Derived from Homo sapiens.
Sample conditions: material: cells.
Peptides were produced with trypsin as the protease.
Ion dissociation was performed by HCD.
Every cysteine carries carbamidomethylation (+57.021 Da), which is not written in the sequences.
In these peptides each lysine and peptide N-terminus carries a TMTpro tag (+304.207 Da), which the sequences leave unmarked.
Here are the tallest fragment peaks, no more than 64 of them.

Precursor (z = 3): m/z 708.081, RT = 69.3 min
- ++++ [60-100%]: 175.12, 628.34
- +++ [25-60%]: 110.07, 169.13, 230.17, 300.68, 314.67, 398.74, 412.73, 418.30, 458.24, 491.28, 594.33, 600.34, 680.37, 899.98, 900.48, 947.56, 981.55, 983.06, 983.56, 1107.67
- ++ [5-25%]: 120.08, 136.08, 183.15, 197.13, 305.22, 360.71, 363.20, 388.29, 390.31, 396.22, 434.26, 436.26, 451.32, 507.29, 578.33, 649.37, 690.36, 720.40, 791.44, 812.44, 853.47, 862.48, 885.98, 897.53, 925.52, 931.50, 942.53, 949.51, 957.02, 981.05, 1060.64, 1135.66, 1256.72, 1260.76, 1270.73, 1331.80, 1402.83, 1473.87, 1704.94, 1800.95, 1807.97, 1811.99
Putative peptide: LCAAAASILGKPADR 0.99
Modifications: only the fixed ones; Formula: C80[13C]14H162N22[15N]4O26S; Theoretical neutral mass: 2121.2225 Da; Bonds covered: 11 of 14; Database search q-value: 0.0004
Matched peaks:
y1	175.12
whole tag	305.22
a1	390.31
b1	418.30
y4	458.24
b2	578.33
b3	649.37
b4	720.40
b5	791.44
b6	862.48
b7-H2O	931.50
y6	947.56
b7	949.51
y7	1060.64
y9	1260.76
y10	1331.80
y11	1402.83
y12	1473.87
y14	1704.94